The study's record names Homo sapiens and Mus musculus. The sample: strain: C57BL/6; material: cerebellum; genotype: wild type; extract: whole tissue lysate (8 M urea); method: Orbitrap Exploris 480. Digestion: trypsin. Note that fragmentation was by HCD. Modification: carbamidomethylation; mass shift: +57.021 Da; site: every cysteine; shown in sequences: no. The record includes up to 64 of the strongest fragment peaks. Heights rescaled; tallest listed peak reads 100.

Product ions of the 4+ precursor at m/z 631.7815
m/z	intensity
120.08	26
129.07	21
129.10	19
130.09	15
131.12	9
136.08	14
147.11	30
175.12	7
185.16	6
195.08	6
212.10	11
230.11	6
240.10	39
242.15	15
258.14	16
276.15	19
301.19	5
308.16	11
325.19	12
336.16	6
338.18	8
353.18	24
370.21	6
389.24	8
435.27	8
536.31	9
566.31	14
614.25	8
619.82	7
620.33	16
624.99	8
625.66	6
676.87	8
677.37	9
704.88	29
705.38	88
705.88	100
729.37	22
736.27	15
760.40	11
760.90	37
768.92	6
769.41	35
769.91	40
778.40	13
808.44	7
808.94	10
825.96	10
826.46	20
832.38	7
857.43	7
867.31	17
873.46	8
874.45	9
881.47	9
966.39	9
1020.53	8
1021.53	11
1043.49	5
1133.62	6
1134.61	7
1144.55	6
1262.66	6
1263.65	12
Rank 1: MRDM[Oxidation]GEMVTQGQTDAQYMFLR
Match probability: 60%
Runners-up: M[Oxidation]RDMGEMVTQGQTDAQYMFLR (40%)
Precursor neutral mass: 2523.097 Da
Peak annotations under the best match: 175.12 y1; 435.27 y3; 566.31 y4; 729.37 y5; 857.43 y6; 1043.49 y8; 1144.55 y9; 736.27 b6; 867.31 b7; 966.39 b8; 120.08 F immonium; 136.08 Y immonium